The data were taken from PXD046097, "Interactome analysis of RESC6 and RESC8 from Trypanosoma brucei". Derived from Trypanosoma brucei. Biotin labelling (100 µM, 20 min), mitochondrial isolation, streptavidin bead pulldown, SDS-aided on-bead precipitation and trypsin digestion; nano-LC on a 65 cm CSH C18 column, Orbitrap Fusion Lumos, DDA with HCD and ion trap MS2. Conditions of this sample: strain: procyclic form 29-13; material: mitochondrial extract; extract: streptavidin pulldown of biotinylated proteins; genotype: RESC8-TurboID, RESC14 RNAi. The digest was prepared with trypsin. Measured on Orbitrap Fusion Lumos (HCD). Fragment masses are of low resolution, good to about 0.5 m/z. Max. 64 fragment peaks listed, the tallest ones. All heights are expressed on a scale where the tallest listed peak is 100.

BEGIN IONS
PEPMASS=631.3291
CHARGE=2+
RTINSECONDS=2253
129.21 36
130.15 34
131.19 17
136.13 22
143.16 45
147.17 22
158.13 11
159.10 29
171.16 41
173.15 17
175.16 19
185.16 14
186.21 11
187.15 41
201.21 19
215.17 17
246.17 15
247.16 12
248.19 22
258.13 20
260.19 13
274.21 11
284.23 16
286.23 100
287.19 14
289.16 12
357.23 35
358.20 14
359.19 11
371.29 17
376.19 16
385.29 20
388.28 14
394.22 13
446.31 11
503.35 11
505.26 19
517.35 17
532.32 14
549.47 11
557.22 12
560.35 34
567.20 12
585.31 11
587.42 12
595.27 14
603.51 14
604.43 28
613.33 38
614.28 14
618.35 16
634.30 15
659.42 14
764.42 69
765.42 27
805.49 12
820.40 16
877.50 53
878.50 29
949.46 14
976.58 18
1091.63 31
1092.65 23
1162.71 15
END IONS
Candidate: VADVIC[Carbamidomethyl]SEQLK
Confidence in the match: 99%
Monoisotopic mass: 1260.6384 Da
Precursor error: +4.2 ppm
Matched intensity: 48%
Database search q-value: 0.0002
Matched peaks: 286.23: b3 | 764.42: y6 | 877.50: y7 | 143.16: a2 | 171.16: b2 | 129.21: y1-H2O | 357.23: a4 | 1091.63: y9 | 878.50: y7 isotope | 604.43: y5 | 765.42: y6 isotope | 1092.65: y9 isotope | 147.17: y1 | 385.29: b4 | 258.13: a3 | 976.58: y8 | 371.29: y3-NH3 | 517.35: y4 | 1162.71: y10 | 388.28: y3 | 260.19: y2